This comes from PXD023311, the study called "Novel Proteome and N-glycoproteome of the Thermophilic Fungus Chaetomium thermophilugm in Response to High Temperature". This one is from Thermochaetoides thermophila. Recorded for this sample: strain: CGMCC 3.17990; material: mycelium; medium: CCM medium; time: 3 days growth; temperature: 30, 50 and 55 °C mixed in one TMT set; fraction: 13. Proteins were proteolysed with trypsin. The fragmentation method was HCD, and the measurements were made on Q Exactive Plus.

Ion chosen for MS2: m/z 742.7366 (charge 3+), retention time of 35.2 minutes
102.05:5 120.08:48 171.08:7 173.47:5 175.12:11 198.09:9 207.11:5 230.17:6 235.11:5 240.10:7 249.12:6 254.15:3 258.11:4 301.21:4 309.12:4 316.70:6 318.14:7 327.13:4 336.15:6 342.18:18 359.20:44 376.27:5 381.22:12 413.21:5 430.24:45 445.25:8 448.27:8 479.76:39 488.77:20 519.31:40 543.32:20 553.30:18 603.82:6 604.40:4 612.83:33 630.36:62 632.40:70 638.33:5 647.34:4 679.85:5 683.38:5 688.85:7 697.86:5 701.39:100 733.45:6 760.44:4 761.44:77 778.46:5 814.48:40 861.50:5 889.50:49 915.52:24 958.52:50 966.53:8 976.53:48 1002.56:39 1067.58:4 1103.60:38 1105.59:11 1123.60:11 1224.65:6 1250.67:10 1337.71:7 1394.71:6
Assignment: [+229.1629]-AFALEQSFTSTLASLAPSR
Reliability: confident, 99%
Elemental formula: C97[13C]4H161N24[15N]O31
Monoisotopic mass: 2225.1895 Da
Precursor error: -0.7 ppm
Bonds covered: 17 of 18
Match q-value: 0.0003
Protein match: MICOS complex subunit (CTHT_0053080, G0SDV0)
Protein positions: 129-147
Species: Chaetomium thermophilum
Observed mass: 2225.188 Da
Order not fixed by the main ion series: P17-S18
Assignments:
mz,ion
175.12,y1
359.20,y3
430.24,y4
543.32,y5
630.36,y6
701.39,y7
814.48,y8
915.52,y9
1002.56,y10
1103.60,y11
1250.67,y12
1337.71,y13
301.21,b1
448.27,b2
519.31,b3
632.40,b4
761.44,b5
889.50,b6
976.53,b7
1123.60,b8
1224.65,b9
342.18,y3-NH3
413.21,y4-NH3
207.11,y4-NH3++
683.38,y7-H2O
958.52,b7-H2O
1105.59,b8-H2O
1394.71,b11-H2O
604.40,a4
733.45,a5
861.50,a6
235.11,internal SF
240.10,internal EQ-H2O
249.12,internal FT
258.11,internal EQ
318.14,internal SFT-H2O
336.15,internal SFT
102.05,imm. E
120.08,imm. F
230.17,whole tag